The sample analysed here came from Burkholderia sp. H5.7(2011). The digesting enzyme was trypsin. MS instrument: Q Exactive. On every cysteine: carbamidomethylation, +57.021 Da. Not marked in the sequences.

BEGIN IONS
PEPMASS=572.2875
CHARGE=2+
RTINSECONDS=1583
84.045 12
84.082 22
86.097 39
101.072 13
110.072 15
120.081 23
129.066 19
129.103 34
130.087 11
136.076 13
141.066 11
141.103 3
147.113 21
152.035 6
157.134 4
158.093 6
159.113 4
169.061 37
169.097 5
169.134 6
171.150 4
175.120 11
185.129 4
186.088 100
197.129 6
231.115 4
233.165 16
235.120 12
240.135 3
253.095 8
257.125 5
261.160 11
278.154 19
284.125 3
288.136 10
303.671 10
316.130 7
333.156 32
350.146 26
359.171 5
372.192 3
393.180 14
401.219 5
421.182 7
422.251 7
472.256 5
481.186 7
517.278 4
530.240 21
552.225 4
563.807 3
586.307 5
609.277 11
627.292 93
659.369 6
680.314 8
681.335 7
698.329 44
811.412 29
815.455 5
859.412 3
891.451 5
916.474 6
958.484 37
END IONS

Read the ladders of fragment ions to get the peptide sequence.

The precursor at m/z 572.2875 with charge 2+ has a neutral mass of 1142.560 Da.

y ladder (C-terminus first), start = water + proton (19.018):
y1 147.113: +128.095 = K
y2 278.154: +131.041 = M
y3 393.180: +115.026 = D
y4 530.240: +137.060 = H
y5 627.292: +97.052 = P
y6 698.329: +71.037 = A
y7 811.412: +113.083 = L/I
y8 958.484: +147.072 = F
Last y ion to whole peptide (MH+): 185.08 = perhaps A + N, or G + Q (order unknown)

b series, read from the N-terminus, beginning at a proton (1.007):
b2 186.088: +185.081 = perhaps A + N, or G + Q (order unknown)
b3 333.156: +147.068 = F
b5 517.278: +184.122 = perhaps A + L/I (order unknown)

So far the sequence reads <gap 185.081>FLAPHDMK, with masses in place of the unread parts. L stands for leucine or isoleucine, which have the same mass.

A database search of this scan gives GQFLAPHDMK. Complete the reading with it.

Gap 185.081 -> GQ (185.080)
The peptide's calculated mass is 1142.554 Da.

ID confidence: 99%
Fragment matches: {"84.05": "imm(Q-NH3)", "84.08": "imm(K-NH3)", "86.10": "imm(L/I)", "101.07": "imm(Q)", "110.07": "imm(H)", "120.08": "imm(F)", "129.10": "y1-H2O", "130.09": "y1-NH3", "141.10": "internal AP-CO", "147.11": "y1", "157.13": "internal LA-CO", "158.09": "a2", "169.06": "b2-NH3", "169.10": "internal AP", "185.13": "internal LA", "186.09": "b2", "233.17": "internal FL-CO", "235.12": "internal PH", "253.10": "internal HD", "261.16": "internal FL", "278.15": "y2", "316.13": "b3-NH3", "333.16": "b3", "350.15": "internal PHD", "393.18": "y3", "421.18": "internal APHD", "481.19": "internal PHDM", "517.28": "b5", "530.24": "y4", "609.28": "y5-H2O", "627.29": "y5", "680.31": "y6-H2O", "698.33": "y6", "811.41": "y7", "958.48": "y8"}